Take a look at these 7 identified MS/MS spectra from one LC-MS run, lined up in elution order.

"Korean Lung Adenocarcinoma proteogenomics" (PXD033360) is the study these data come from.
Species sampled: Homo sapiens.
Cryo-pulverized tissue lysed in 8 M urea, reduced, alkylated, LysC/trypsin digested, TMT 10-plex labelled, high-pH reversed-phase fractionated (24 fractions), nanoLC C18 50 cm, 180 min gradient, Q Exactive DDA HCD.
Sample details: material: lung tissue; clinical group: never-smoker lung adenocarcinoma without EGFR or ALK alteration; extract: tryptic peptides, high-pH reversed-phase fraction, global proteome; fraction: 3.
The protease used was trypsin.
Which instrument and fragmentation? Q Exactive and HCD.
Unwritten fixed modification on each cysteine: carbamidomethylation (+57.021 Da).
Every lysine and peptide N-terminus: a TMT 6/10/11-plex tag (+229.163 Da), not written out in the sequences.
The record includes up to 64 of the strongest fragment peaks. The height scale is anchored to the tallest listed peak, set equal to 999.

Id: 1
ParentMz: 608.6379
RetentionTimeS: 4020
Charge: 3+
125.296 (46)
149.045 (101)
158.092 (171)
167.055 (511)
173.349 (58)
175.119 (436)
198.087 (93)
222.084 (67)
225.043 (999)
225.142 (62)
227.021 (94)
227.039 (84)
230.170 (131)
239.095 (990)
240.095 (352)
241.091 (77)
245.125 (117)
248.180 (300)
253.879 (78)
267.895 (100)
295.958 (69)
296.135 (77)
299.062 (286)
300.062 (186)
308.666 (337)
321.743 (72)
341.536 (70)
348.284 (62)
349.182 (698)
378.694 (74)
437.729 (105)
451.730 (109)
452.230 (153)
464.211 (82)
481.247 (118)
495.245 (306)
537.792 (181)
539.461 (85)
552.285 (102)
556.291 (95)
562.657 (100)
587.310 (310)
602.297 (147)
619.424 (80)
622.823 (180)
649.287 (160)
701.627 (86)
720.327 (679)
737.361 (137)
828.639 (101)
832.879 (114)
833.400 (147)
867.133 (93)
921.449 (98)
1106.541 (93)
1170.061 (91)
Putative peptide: DRDGTQSLAANDSSR with an M+2 precursor (99%)
Cleavages seen: 9 of 14; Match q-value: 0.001; Neutral mass: 1822.892 Da (M+2 peak)
Peaks accounted for: 158.092 = y1-NH3, 175.119 = y1, 230.170 = intact tag, 245.125 = y2-NH3, 308.666 = b3 2+, 349.182 = y3, 378.694 = b5-H2O 2+, 451.730 = b6 2+, 452.230 = b6 2+ isotope, 464.211 = y4, 495.245 = b7 2+, 587.310 = b9 2+, 602.297 = prec-NH3 3+, 622.823 = b10 2+, 649.287 = y6, 720.327 = y7, 737.361 = b12 2+, 833.400 = y8

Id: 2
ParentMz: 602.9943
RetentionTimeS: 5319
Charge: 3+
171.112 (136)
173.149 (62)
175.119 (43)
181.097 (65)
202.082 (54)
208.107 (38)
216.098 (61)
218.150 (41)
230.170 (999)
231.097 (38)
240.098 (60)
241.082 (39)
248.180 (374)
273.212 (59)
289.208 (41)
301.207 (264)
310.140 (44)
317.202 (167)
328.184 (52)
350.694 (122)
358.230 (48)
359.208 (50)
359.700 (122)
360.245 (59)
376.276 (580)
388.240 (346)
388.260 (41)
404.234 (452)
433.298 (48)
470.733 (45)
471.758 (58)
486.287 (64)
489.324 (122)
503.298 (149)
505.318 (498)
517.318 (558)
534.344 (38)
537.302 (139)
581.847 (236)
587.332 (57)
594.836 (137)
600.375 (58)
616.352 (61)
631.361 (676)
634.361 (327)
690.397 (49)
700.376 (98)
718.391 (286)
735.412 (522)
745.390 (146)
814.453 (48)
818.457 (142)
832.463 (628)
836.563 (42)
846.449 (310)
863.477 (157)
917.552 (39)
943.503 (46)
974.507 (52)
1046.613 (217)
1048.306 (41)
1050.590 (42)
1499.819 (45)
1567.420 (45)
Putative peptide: SSLNSQQPTEEK with an M+1 precursor (99%)
Cleavages seen: 11 of 11; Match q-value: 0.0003; Neutral mass: 1805.961 Da (M+1 peak)
Peaks accounted for: 202.082 = int. NS, 216.098 = int. SQ, 230.170 = intact tag, 231.097 = int. TE, 289.208 = a1, 317.202 = b1, 359.700 = y4-NH3 2+, 376.276 = y1, 404.234 = b2, 471.758 = y6-H2O 2+, 489.324 = a3, 505.318 = y2, 517.318 = b3, 616.352 = y3-H2O, 631.361 = b4, 634.361 = y3, 690.397 = a5, 700.376 = b5-H2O, 718.391 = b5, 735.412 = y4, 745.390 = y11 2+, 814.453 = y5-H2O, 818.457 = a6, 832.463 = y5, 846.449 = b6, 943.503 = y6-NH3, 974.507 = b7

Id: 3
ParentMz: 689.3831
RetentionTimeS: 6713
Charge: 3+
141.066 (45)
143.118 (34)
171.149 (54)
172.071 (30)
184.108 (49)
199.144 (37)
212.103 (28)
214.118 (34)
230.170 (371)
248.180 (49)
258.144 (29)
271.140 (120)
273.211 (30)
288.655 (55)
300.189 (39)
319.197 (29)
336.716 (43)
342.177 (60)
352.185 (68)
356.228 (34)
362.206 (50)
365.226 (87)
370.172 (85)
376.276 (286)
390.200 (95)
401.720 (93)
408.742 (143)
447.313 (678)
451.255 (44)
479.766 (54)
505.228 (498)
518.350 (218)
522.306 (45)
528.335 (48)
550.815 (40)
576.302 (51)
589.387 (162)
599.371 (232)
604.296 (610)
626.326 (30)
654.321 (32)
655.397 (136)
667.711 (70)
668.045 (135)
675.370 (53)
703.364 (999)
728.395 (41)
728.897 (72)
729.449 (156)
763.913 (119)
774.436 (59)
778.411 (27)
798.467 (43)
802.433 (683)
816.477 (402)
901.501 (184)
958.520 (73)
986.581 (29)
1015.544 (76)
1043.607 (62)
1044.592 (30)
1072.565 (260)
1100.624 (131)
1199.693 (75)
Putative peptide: CDVVVVGGGISGM[Oxidation]AAAK with an M+1 precursor (90%)
Cleavages seen: 13 of 16; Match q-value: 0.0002; Neutral mass: 2065.127 Da (M+1 peak)
Peaks accounted for: 171.149 = int. VV-CO, 172.071 = int. GGG, 199.144 = int. VV, 214.118 = int. VGG, 230.170 = intact tag, 258.144 = int. GIS, 271.140 = int. VGGG, 362.206 = a1, 376.276 = y1, 390.200 = b1, 447.313 = y2, 505.228 = b2, 518.350 = y3, 576.302 = a3, 589.387 = y4, 604.296 = b3, 667.711 = prec-CH4SO 3+, 668.045 = prec-CH4SO 3+ isotope, 675.370 = a4, 703.364 = b4, 729.449 = y6-CH4SO, 774.436 = a5, 802.433 = b5, 816.477 = y7-CH4SO, 901.501 = b6, 958.520 = b7, 986.581 = y9-CH4SO, 1015.544 = b8, 1043.607 = y10-CH4SO, 1072.565 = b9, 1100.624 = y11-CH4SO, 1199.693 = y12-CH4SO

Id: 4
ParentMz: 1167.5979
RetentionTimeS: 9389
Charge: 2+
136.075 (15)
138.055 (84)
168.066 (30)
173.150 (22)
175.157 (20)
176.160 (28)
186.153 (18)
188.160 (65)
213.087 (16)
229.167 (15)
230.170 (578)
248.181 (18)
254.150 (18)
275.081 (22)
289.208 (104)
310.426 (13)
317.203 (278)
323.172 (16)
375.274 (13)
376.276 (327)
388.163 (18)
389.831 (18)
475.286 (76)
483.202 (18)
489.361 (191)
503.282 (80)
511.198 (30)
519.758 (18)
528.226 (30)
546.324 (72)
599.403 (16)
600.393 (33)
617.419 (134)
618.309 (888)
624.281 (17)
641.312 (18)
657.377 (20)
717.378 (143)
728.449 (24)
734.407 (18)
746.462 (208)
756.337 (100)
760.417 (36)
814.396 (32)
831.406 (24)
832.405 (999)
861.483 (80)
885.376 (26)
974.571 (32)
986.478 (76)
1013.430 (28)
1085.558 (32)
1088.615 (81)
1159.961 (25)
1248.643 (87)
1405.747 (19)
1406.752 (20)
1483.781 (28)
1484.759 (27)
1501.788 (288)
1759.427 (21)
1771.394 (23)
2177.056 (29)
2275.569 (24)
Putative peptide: SWDVDPGVCNLDEQLK with an M+1 precursor (99%)
Cleavages seen: 14 of 15; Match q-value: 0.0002; Neutral mass: 2333.181 Da (M+1 peak)
Peaks accounted for: 213.087 = int. DP, 230.170 = intact tag, 254.150 = int. PGV, 275.081 = int. CN, 289.208 = a1, 317.203 = b1, 376.276 = y1, 388.163 = int. CNL, 475.286 = a2, 489.361 = y2, 503.282 = b2, 528.226 = int. PGVCN, 600.393 = y3-NH3, 617.419 = y3, 618.309 = b3, 641.312 = int. PGVCNL, 717.378 = b4, 728.449 = y4-H2O, 746.462 = y4, 814.396 = b5-H2O, 832.405 = b5, 861.483 = y5, 974.571 = y6, 986.478 = b7, 1088.615 = y7, 1248.643 = y8, 1483.781 = y11-H2O, 1484.759 = y11-NH3, 1501.788 = y11

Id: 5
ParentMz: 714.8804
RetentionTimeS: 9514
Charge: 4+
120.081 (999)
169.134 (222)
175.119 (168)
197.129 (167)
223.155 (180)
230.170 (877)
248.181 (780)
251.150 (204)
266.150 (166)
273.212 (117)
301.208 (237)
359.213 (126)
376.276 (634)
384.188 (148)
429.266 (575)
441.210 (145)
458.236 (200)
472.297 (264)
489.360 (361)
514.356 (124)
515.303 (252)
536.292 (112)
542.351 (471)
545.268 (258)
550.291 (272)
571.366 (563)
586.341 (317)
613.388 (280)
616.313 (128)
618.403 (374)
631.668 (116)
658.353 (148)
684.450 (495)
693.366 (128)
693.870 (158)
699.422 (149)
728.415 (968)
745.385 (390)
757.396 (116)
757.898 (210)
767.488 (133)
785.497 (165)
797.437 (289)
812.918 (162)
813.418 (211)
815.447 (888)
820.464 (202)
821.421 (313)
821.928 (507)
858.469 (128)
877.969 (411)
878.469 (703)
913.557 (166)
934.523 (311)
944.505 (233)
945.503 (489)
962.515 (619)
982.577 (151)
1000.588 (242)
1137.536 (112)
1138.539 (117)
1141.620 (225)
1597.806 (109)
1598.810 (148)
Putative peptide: AQLADSFHLQQFFRDSDELK with an M+3 precursor (99%)
Cleavages seen: 15 of 19; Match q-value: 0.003; Neutral mass: 2855.492 Da (M+3 peak)
Peaks accounted for: 120.081 = Imm-F, 223.155 = int. HL-CO, 230.170 = intact tag, 251.150 = int. HL, 273.212 = a1, 301.208 = b1, 376.276 = y1, 429.266 = b2, 489.360 = y2, 514.356 = a3, 542.351 = b3, 550.291 = b8 2+, 613.388 = b4, 618.403 = y3, 693.366 = y9 2+, 693.870 = y9 2+ isotope, 728.415 = b5, 757.396 = y10 2+, 757.898 = y10 2+ isotope, 797.437 = b6-H2O, 812.918 = y11-NH3 2+, 813.418 = y11-NH3 2+ isotope, 815.447 = b6, 820.464 = y5, 821.421 = y11 2+, 821.928 = y11 2+ isotope, 877.969 = y12 2+, 878.469 = y12 2+ isotope, 934.523 = a7, 944.505 = b7-H2O, 945.503 = b7-H2O isotope, 962.515 = b7, 1598.810 = b12-NH3

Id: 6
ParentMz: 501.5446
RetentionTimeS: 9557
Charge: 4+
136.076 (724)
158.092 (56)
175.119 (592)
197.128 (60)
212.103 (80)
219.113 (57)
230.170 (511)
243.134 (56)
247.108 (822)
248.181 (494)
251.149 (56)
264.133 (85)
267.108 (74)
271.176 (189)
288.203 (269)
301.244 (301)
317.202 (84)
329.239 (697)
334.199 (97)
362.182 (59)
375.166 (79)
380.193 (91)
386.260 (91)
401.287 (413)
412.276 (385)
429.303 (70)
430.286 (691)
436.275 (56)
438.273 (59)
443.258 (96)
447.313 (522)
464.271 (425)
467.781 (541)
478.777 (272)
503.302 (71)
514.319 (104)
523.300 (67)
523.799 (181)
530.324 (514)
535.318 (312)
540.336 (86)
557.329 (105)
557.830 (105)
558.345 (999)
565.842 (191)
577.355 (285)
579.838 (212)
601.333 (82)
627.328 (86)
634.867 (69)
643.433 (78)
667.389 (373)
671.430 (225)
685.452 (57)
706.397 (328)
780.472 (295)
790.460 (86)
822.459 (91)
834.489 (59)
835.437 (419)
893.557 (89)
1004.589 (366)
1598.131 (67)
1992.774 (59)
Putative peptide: VTQLYM[Oxidation]QLLHEIIR with an M+1 precursor (90%)
Cleavages seen: 12 of 13; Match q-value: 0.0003; Neutral mass: 2002.149 Da (M+1 peak)
Peaks accounted for: 136.076 = Imm-Y, 158.092 = y1-NH3, 175.119 = y1, 230.170 = intact tag, 243.134 = int. EI, 251.149 = int. LH, 267.108 = int. HE, 271.176 = y2-NH3, 288.203 = y2, 301.244 = a1, 329.239 = b1, 334.199 = y5 2+, 362.182 = int. LHE-H2O, 380.193 = int. LHE, 401.287 = y3, 412.276 = b2-H2O, 430.286 = b2, 438.273 = y7-H2O 2+, 530.324 = y4, 540.336 = b3-H2O, 558.345 = b3, 643.433 = a4, 667.389 = y5, 671.430 = b4, 780.472 = y6, 834.489 = b5, 893.557 = y7, 1004.589 = y8-NH3

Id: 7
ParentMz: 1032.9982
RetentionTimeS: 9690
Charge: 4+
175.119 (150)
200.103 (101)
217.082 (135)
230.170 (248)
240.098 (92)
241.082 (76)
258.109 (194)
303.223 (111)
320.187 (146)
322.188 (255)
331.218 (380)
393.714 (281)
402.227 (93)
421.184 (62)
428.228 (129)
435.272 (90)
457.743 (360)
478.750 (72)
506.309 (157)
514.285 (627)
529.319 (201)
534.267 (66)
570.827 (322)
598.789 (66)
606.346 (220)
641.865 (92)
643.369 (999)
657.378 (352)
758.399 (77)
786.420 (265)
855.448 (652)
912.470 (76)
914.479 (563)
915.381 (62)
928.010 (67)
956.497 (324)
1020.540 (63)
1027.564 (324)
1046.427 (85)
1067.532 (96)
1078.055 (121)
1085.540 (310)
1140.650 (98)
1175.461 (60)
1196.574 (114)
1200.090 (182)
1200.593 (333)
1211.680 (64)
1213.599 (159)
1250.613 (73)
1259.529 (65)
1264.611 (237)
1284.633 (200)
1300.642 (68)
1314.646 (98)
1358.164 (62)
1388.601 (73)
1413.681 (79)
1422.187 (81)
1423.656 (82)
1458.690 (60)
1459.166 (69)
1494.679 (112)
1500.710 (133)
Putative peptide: TPTQEQLLAAAMAAARGEDEDEVSEAQETPDHAIFR with an M+2 precursor (99%)
Cleavages seen: 25 of 35; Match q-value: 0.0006; Neutral mass: 4127.964 Da (M+2 peak)
Peaks accounted for: 175.119 = y1, 200.103 = int. AQ, 217.082 = int. SE, 230.170 = intact tag, 240.098 = int. QE-H2O, 258.109 = int. QE, 303.223 = a1, 322.188 = y2, 331.218 = b1, 421.184 = int. PDHA, 428.228 = y7 2+, 435.272 = y3, 478.750 = y8 2+, 506.309 = y4, 529.319 = b3, 534.267 = y9-H2O 2+, 598.789 = y10-NH3 2+, 643.369 = y5, 657.378 = b4, 758.399 = y6, 786.420 = b5, 855.448 = y7, 914.479 = b6, 956.497 = y8, 1020.540 = b18 2+, 1027.564 = b7, 1067.532 = y9-H2O, 1078.055 = b19 2+, 1085.540 = y9, 1140.650 = b8, 1196.574 = y10-NH3, 1200.090 = b21 2+, 1200.593 = b21 2+ isotope, 1211.680 = b9, 1213.599 = y10, 1264.611 = b22 2+, 1284.633 = y11, 1413.681 = y12, 1422.187 = b25 2+, 1500.710 = y13